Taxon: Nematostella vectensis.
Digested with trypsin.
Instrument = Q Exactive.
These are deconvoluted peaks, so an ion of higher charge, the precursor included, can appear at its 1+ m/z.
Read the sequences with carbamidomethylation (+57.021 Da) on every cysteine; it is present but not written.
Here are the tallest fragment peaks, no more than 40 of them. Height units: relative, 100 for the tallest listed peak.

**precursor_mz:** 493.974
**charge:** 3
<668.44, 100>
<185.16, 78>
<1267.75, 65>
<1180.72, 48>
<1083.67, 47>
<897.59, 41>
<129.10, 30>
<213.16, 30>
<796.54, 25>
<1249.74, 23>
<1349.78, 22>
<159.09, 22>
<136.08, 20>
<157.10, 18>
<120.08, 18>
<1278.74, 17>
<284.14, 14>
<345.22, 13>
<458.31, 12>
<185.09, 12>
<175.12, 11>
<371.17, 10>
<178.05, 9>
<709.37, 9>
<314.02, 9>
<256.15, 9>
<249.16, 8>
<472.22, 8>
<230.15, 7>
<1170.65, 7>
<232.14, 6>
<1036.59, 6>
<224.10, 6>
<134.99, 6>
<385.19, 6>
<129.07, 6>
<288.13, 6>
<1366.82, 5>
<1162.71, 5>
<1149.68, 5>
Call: LVSPWTKPIIIGR
Match confidence: very strong, 99%
Other contenders: none
Monoisotopic mass: 1478.8973 Da
Backbone bonds with an ion: 11 of 12
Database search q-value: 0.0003
Protein match: Isocitrate dehydrogenase [NADP] (NEMVEDRAFT_v1g185113, A7S378)
Measured neutral mass: 1478.900 Da
Stretches of unproven order: P8-I9
Matched peaks: 157.10 = int(SP-CO), 159.09 = imm(W), 175.12 = y1, 185.09 = int(SP), 185.16 = a2, 213.16 = b2, 230.15 = int(TK), 232.14 = y2, 256.15 = int(PW-CO), 284.14 = int(PW), 288.13 = int(WT), 345.22 = y3, 371.17 = int(SPW), 385.19 = int(PWT), 458.31 = y4, 472.22 = int(SPWT), 668.44 = y6, 796.54 = y7, 897.59 = y8, 1083.67 = y9, 1162.71 = y10-H2O, 1180.72 = y10, 1249.74 = y11-H2O, 1267.75 = y11, 1349.78 = y12-NH3, 1366.82 = y12